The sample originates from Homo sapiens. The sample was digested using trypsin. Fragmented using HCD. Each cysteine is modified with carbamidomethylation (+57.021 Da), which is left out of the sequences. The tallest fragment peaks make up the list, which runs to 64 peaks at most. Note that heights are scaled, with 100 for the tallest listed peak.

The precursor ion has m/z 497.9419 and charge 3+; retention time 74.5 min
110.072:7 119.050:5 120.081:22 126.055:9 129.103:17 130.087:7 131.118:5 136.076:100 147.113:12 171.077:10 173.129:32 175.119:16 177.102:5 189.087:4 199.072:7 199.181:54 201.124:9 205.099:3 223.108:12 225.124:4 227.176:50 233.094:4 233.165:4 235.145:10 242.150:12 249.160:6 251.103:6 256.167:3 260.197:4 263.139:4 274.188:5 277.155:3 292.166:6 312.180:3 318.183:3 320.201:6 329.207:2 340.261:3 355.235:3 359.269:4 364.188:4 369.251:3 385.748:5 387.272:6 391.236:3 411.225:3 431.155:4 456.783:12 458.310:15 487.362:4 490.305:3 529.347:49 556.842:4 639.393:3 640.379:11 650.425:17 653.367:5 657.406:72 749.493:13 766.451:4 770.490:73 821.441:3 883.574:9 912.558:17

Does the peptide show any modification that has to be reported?
No modifications to list.

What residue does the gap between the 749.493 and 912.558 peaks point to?
Difference 163.065, in line with tyrosine (Y) (residue mass 163.063).

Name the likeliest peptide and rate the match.
  ESYSIYVYKVLK, 0.99

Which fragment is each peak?
y1 (147.113), y2 (260.197), y3 (359.269), y4 (487.362), y5 (650.425), y6 (749.493), y7 (912.558), y7^2 (456.783), y9^2 (556.842), y1-H2O (129.103), y1-NH3 (130.087), b2-H2O (199.072), a2 (189.087), int YSI (364.188), int VYK (391.236), int VYKV (490.305), immonium Y (136.076)

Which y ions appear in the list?
y1, y2, y3, y4, y5, y6, y7 and y9.

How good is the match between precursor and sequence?
By calculation the m/z is 497.9413, which means an error of +1.2 ppm.

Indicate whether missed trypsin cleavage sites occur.
1 left uncut: after K9.

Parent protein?
Histone H2B type 3-B (H2BC26, Q8N257), residues 36 to 47; it is shared, with other genes numbering 6.